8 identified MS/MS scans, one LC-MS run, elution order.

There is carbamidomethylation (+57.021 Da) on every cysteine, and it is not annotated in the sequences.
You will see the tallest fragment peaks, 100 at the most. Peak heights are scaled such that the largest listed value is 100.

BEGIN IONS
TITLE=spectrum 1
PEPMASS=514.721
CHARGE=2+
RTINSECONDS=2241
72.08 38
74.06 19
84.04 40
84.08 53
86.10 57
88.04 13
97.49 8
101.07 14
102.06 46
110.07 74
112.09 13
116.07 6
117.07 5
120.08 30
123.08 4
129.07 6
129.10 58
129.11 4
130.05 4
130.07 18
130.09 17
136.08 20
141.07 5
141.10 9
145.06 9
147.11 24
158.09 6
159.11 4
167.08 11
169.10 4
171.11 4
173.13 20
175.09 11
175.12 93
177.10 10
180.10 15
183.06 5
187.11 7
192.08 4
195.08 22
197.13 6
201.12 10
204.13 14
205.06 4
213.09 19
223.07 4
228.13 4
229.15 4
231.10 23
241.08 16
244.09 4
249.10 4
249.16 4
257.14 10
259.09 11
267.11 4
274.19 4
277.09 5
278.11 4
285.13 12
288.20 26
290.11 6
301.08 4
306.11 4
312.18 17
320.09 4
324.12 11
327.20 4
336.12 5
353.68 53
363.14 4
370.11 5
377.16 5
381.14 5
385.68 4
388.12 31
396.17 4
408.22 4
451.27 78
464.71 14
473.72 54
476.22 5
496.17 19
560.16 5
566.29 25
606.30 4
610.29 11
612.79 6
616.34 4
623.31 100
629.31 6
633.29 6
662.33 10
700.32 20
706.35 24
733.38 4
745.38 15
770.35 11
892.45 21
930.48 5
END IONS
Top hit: EEM(ox)GDYIR, 99%
Formula: C42H65N11O17S | Theoretical neutral mass: 1027.4281 Da | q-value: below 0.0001 | Species: Mus musculus | Order not fixed by the main ion series: none
Marked peaks:
84.04: imm. E-H2O
86.10: imm. L/I
88.04: imm. D
102.06: a(1)+
112.09: imm. R-NH3
129.11: imm. R
136.08: imm. Y
158.09: y(1)-NH3+
175.12: y(1)+
231.10: a(2)+
241.08: b(2)-H2O+
259.09: b(2)+
288.20: y(2)+
320.09: M(ox)GD internal
336.12: GDY internal
353.68: y(6)-CH4SO++
377.16: y(6)-NH3++
385.68: y(6)++
388.12: b(3)-H2O+
451.27: y(3)+
560.16: b(5)-H2O+
566.29: y(4)+
623.31: y(5)+
706.35: y(6)-CH4SO+
770.35: y(6)+

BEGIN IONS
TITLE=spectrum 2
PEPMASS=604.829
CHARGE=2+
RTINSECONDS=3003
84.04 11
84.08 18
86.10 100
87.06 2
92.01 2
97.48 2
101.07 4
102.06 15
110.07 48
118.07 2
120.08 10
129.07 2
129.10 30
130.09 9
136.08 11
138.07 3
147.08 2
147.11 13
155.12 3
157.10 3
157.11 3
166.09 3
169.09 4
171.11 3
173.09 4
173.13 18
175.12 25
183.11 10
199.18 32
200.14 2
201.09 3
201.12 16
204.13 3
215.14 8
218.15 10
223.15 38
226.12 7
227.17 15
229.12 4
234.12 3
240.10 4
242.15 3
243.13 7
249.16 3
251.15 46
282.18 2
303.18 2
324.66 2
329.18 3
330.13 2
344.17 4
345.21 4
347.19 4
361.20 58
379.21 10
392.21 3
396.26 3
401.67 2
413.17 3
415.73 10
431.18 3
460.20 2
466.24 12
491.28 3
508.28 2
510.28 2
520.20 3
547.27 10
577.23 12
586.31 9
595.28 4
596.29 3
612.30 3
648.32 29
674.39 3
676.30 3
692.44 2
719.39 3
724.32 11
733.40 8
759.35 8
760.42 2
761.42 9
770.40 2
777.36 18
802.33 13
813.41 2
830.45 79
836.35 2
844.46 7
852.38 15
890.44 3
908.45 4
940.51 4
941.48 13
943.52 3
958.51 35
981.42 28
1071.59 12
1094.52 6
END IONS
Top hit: HLQPPQYVAR, 99%
Formula: C55H85N17O14 | Theoretical neutral mass: 1207.6462 Da | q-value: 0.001 | Species: Mus musculus | Order not fixed by the main ion series: P5-Q6, Y7-A9
Marked peaks:
84.04: imm. Q-NH3
86.10: imm. L/I
101.07: imm. Q
110.07: imm. H
136.08: imm. Y
157.11: y(1)-H2O+
171.11: VA internal
175.12: y(1)+
223.15: a(2)+
226.12: QP internal
242.15: LQ internal
251.15: b(2)+
361.20: b(3)-H2O+
379.21: b(3)+
415.73: y(7)++
508.28: y(4)+
733.40: y(6)+
830.45: y(7)+
941.48: y(8)-NH3+
958.51: y(8)+
1071.59: y(9)+

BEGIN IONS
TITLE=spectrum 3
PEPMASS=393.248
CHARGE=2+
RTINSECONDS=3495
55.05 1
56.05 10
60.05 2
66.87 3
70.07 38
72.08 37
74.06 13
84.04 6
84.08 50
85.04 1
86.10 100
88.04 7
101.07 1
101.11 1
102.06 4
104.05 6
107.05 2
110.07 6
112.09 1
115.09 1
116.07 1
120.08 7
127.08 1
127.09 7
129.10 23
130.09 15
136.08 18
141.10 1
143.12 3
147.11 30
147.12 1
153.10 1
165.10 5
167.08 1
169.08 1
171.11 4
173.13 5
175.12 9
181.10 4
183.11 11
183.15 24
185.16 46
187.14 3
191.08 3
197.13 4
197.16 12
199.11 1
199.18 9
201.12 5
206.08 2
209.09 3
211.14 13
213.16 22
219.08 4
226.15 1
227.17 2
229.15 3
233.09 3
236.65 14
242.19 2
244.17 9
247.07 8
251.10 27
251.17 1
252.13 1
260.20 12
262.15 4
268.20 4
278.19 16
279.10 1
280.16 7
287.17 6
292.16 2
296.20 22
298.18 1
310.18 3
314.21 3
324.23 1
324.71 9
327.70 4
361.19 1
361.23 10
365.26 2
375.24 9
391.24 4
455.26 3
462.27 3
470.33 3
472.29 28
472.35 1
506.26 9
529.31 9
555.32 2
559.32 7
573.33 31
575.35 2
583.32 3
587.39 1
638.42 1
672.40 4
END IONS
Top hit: LVTPLSR, 95%
Formula: C35H64N10O10 | Theoretical neutral mass: 784.4807 Da | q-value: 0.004 | Order not fixed by the main ion series: none
Marked peaks:
60.05: imm. S
70.07: imm. P
72.08: imm. V
74.06: imm. T
86.10: imm. L/I
112.09: imm. R-NH3
171.11: TP-CO internal
173.13: VT-CO internal
175.12: y(1)+
181.10: TP-H2O internal
183.11: VT-H2O internal
183.15: PL-CO internal
185.16: a(2)+
199.11: TP internal
201.12: VT internal
211.14: PL internal
213.16: b(2)+
236.65: y(4)++
262.15: y(2)+
280.16: VTP-H2O internal
287.17: y(5)++
296.20: b(3)-H2O+
298.18: VTP internal
314.21: b(3)+
327.70: y(6)-H2O++
375.24: y(3)+
455.26: y(4)-NH3+
472.29: y(4)+
555.32: y(5)-H2O+
573.33: y(5)+
672.40: y(6)+

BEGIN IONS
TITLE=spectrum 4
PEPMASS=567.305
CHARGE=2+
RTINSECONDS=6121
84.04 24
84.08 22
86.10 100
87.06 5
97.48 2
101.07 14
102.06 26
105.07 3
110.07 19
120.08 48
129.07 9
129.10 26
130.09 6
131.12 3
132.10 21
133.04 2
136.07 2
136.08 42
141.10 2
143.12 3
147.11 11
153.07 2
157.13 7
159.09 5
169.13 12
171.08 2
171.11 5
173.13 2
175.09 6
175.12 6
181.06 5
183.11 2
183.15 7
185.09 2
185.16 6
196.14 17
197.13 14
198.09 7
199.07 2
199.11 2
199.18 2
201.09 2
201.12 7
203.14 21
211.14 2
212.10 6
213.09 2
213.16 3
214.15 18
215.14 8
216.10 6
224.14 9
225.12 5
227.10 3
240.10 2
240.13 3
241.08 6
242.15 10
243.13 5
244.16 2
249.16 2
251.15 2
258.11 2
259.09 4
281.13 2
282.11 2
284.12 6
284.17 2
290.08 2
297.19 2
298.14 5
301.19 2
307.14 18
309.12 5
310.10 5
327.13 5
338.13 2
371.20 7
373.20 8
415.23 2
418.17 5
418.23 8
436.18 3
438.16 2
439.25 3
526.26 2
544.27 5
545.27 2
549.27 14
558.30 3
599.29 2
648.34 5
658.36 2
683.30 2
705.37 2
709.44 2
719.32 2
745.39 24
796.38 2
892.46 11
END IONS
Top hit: QIFPVLECK, 99%
Formula: C52H84N12O14S | Theoretical neutral mass: 1132.5951 Da | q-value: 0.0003 | Species: Mus musculus | Order not fixed by the main ion series: Q1-I2
Marked peaks:
84.04: imm. E-H2O
84.08: imm. K-NH3
86.10: imm. L/I
101.07: a(1)+
102.06: imm. E
120.08: imm. F
129.10: y(1)-H2O+
130.09: y(1)-NH3+
133.04: imm. C(cam)
147.11: y(1)+
214.15: a(2)+
224.14: b(2)-H2O+
225.12: b(2)-NH3+
242.15: b(2)+
307.14: y(2)+
371.20: b(3)-H2O+
373.20: y(6)++
418.17: y(3)-H2O+
436.18: y(3)+
439.25: PVLE internal
549.27: y(4)+
558.30: p-H2O++
648.34: y(5)+
745.39: y(6)+
892.46: y(7)+

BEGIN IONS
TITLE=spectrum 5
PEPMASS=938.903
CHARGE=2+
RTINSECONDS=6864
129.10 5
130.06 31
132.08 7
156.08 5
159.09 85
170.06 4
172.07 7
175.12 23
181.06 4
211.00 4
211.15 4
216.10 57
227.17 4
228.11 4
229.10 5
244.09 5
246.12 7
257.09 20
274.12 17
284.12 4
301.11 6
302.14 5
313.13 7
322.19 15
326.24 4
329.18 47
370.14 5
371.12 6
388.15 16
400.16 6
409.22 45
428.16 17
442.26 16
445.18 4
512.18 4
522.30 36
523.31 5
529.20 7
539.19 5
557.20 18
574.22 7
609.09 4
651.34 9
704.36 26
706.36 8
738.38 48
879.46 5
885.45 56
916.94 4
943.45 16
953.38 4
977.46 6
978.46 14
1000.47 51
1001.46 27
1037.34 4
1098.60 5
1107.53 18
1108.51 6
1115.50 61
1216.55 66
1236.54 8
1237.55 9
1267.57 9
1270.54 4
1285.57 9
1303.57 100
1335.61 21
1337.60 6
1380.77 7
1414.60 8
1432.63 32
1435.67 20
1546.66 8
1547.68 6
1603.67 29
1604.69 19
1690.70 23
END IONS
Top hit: WSGNESTDDFSELSFR, 99%
Formula: C81H113N21O31 | Theoretical neutral mass: 1875.7911 Da | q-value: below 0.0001 | Order not fixed by the main ion series: none
Marked peaks:
159.09: imm. W
172.07: GN internal
175.12: y(1)+
216.10: NE-CO internal
244.09: NE internal
246.12: a(2)+
274.12: b(2)+
301.11: GNE internal
313.13: b(3)-H2O+
322.19: y(2)+
388.15: SGNE internal
409.22: y(3)+
428.16: b(4)-NH3+
445.18: b(4)+
522.30: y(4)+
557.20: b(5)-NH3+
574.22: b(5)+
651.34: y(5)+
738.38: y(6)+
885.45: y(7)+
1000.47: y(8)+
1115.50: y(9)+
1216.55: y(10)+
1285.57: y(11)-H2O+
1303.57: y(11)+
1414.60: y(12)-H2O+
1432.63: y(12)+
1546.66: y(13)+
1603.67: y(14)+
1690.70: y(15)+

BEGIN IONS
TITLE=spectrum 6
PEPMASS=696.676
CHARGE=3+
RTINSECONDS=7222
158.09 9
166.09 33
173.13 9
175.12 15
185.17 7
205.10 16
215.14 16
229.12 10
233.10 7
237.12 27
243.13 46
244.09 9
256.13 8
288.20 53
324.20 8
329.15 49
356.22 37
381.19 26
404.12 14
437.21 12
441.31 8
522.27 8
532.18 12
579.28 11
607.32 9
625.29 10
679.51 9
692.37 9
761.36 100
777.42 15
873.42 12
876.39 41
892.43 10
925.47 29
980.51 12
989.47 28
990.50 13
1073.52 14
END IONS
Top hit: IELLCQDQVLDPNM(ox)DLR, 90%
Formula: C87H146N24O31S2 | Theoretical neutral mass: 2087.0027 Da | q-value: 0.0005 | Species: Mus musculus | Order not fixed by the main ion series: I1-E2, L4-V9, P12-D15
Marked peaks:
158.09: y(1)-NH3+
175.12: y(1)+
215.14: a(2)+
229.12: LD internal
243.13: b(2)+
244.09: QD internal
288.20: y(2)+
356.22: b(3)+
381.19: y(6)++
404.12: CQD internal
532.18: CQDQ internal
761.36: y(6)+
876.39: y(7)+
925.47: y(8)-CH4SO+
989.47: y(8)+

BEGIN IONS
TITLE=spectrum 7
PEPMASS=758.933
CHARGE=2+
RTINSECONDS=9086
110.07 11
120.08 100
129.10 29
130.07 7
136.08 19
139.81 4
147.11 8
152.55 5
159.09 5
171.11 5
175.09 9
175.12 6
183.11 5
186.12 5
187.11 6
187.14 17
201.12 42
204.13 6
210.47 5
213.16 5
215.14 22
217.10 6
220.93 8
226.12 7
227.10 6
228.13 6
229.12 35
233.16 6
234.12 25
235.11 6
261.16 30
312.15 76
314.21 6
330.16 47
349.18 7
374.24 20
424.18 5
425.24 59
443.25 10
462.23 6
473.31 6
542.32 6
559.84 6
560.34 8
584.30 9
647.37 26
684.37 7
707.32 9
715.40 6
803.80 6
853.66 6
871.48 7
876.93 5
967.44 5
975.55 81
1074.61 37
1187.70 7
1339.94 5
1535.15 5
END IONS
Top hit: DLTLVSQLSSVINK, 99%
Formula: C66H117N17O23 | Theoretical neutral mass: 1515.8508 Da | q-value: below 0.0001 | Species: Mus musculus | Order not fixed by the main ion series: D1-L2, S6-L8
Marked peaks:
129.10: y(1)-H2O+
147.11: y(1)+
187.11: VS internal
187.14: LT-CO internal
201.12: a(2)+
213.16: LV internal
215.14: LT internal
228.13: IN internal
229.12: b(2)+
261.16: y(2)+
312.15: b(3)-H2O+
314.21: TLV internal
330.16: b(3)+
374.24: y(3)+
425.24: b(4)-H2O+
443.25: b(4)+
473.31: y(4)+
542.32: b(5)+
560.34: y(5)+
647.37: y(6)+
871.48: y(8)-NH3+
975.55: y(9)+
1074.61: y(10)+
1187.70: y(11)+

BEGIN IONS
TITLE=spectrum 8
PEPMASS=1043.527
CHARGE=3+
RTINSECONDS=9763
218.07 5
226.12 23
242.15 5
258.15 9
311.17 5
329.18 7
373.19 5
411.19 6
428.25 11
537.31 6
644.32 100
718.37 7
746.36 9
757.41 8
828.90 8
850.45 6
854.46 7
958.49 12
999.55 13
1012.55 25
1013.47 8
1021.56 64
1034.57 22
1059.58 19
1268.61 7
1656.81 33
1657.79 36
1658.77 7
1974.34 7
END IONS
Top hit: VASAVSPELFMQLVPQYYFSNLPPSESK, 90%
Formula: C145H218N32O43S | Theoretical neutral mass: 3127.5576 Da | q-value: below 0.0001 | Species: Mus musculus | Order not fixed by the main ion series: V1-S3, S6-L9, F10-V14, P15-Y17, Y18-F19, S20-N21, P23-K28
Marked peaks:
226.12: PQ internal
242.15: QL internal
258.15: b(3)+
311.17: b(4)-H2O+
329.18: b(4)+
411.19: PPSE internal
428.25: b(5)+
644.32: y(6)+
757.41: y(7)+
828.90: y(14)++
854.46: b(9)+
958.49: y(9)+
1268.61: y(11)+
1656.81: y(14)+

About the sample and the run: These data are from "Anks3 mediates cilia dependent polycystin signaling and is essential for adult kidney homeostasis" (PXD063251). The specimen is from Mus musculus. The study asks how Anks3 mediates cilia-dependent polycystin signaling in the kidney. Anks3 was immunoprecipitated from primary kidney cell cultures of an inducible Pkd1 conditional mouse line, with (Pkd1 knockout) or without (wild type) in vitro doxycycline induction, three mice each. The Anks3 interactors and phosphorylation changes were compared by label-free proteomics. Digestion was done with trypsin. Instrument for these spectra: Q Exactive Plus.